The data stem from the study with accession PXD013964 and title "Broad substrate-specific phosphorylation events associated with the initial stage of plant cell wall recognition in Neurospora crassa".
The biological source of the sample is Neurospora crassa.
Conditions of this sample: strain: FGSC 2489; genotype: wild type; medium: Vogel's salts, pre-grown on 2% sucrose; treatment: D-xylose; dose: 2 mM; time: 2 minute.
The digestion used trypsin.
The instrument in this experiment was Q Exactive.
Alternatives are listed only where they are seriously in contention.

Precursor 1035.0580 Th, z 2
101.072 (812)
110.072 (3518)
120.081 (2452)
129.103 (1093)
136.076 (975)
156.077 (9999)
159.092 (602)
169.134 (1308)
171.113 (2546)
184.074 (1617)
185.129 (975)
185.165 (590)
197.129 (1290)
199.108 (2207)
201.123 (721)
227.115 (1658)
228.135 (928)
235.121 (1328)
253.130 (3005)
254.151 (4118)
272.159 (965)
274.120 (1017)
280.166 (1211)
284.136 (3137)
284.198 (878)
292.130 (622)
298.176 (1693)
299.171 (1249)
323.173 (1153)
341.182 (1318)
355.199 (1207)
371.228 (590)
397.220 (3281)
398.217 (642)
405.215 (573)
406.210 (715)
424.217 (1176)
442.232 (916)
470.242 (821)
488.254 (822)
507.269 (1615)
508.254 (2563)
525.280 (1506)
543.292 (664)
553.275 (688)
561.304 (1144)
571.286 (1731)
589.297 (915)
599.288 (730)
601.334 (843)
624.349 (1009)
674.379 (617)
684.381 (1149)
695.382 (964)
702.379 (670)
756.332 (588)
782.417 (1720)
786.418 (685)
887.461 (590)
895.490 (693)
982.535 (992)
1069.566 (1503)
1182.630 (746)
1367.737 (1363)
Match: TPVGSFLGQLSSLSAVQLGAH, confident
Theoretical neutral mass: 2068.0953 Da
Error: +3.0 ppm
Intensity explained: 76%
Bond coverage: 18 of 20
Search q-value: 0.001
Protein's organism: Neurospora crassa
Neutral mass: 2068.101 Da
Cleavage: one end was not made by the enzyme
Order not fixed by the main ion series: T1-P2, G8-Q9
Marked peaks:
101.072,imm Q
110.072,imm H
120.081,imm F
156.077,y1
169.134,internal PV-CO
171.113,a2
197.129,internal PV
199.108,b2
201.123,internal LS
227.115,y2
228.135,internal VQ
254.151,internal PVG
272.159,internal LSA
274.120,internal GSF-H2O
280.166,b3-H2O
284.136,y3
292.130,internal GSF
298.176,b3
299.171,internal LGQ
341.182,internal PVGS
355.199,b4
371.228,internal LSAV
397.220,y4
405.215,internal GSFL
424.217,b5-H2O
442.232,b5
488.254,internal PVGSF
508.254,y5-NH3
525.280,y5
561.304,a6
571.286,b6-H2O
589.297,b6
601.334,internal PVGSFL
624.349,y6
695.382,y7
702.379,b7
782.417,y8
887.461,b9
895.490,y9
982.535,y10
1069.566,y11
1367.737,y14